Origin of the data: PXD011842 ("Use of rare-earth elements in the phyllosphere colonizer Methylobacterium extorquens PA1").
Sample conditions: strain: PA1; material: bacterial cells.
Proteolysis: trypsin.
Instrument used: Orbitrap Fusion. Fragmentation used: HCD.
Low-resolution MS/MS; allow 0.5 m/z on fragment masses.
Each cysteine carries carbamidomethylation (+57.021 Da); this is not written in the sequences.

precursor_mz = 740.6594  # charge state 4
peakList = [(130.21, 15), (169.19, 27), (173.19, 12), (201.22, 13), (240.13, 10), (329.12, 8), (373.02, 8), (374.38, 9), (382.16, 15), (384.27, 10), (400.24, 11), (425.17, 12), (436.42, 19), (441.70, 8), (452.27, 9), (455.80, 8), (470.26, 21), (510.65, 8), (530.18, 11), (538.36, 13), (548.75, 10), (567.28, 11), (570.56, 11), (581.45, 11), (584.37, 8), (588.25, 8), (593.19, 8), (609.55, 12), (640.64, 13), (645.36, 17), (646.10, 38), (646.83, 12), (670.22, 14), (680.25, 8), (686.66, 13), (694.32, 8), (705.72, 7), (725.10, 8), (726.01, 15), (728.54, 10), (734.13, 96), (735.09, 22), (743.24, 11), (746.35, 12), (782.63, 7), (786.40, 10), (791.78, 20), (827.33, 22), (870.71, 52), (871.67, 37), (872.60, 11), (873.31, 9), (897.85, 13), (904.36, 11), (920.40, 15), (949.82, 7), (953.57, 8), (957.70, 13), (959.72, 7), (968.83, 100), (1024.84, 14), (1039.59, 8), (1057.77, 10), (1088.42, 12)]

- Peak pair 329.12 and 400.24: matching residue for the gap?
  A gap of 71.12 fits alanine (A), residue mass 71.04.

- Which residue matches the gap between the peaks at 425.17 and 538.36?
  The interval measures 113.19 and matches leucine or isoleucine (L/I), residue mass 113.08.

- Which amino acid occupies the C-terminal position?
  R = arginine.

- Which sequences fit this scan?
  SLQAAGAVSPAAPVSADPLAQTPLHALHLR (firm, 99%)

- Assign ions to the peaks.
  - y18 2+, 968.83
- y13 2+, 734.13
- y16 2+, 870.71
- y15 2+, 827.33
- y14 2+, 791.78
- y17 2+, 920.40
- y21 3+, 726.01
- b2, 201.22
- y4, 538.36
- y21 2+, 1088.42
- y6, 746.35
- a2, 173.19
- y5, 609.55
- y3, 425.17
- b7-H2O, 581.45
- b4, 400.24
- y6-H2O, 728.54
- y9, 1057.77
- y20 2+ or y9-H2O, 1039.59
- b11, 953.57
- b3, 329.12
- y18-H2O 2+, 959.72

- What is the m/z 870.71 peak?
  m/z: 870.71 | Ion: y16 2+ | Description: the last 16 residues (SADPLAQTPLHALHLR), charge 2+

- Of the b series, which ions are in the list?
  b2, b3, b4 and b11.

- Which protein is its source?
  aminomethyltransferase (Mchl_0814, B7L0L0), residues 2 to 31.

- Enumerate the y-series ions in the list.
  y3, y4, y5, y6, y9, y13, y14, y15, y16, y17, y18 and y21.